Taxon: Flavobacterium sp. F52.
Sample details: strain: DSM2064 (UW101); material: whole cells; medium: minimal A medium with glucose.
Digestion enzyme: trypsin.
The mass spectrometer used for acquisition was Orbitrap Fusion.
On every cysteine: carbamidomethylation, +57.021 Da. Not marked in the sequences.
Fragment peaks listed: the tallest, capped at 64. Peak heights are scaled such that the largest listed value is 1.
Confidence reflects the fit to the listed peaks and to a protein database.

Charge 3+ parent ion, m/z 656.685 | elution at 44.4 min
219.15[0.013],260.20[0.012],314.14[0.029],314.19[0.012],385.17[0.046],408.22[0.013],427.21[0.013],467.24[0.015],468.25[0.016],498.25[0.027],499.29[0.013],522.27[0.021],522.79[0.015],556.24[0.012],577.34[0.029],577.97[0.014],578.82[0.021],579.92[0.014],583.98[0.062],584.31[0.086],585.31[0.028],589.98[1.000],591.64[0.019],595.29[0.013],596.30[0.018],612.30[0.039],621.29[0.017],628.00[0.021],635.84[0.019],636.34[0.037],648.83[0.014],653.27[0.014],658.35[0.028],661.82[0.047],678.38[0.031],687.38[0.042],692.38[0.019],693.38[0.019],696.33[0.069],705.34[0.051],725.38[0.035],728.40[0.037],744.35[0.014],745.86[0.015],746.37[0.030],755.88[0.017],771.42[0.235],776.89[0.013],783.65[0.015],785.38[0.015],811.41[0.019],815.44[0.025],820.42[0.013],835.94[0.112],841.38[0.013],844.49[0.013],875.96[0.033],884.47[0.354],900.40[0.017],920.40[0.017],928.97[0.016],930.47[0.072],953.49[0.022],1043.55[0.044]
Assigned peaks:
| m/z | ion |
|---|---|
| 260.20 | y2 +LK |
| 577.34 | y5 +MSV |
| 678.38 | y6 +T |
| 815.44 | y7 +H |
| 408.22 | y7^2+ |
| 930.47 | y8 +D |
| 1043.55 | y9 +I |
| 522.27 | y9^2+ |
| 578.82 | y10^2+ +L |
| 635.84 | y11^2+ +N |
| 692.38 | y12^2+ +I |
| 771.42 | y14^2+ +SA |
| 835.94 | y15^2+ +E |
| 884.47 | y16^2+ +P |
| 589.98 | y16^3+ |
| 427.21 | b4 |
| 875.96 | y16-17^2+ |
| 498.25 | internal PESAI |
| 612.30 | internal PESAIN |
Proposed sequence: SLPESAINLIDHTMSVLK
Assignment confidence: high, 99%
Mods: none
Formula: C86H146N22O28S
Matched intensity: 66%
Bond coverage: 12 of 17
Order not shown by the fragments: S1-L2, S5-A6, M14-V16, L17-K18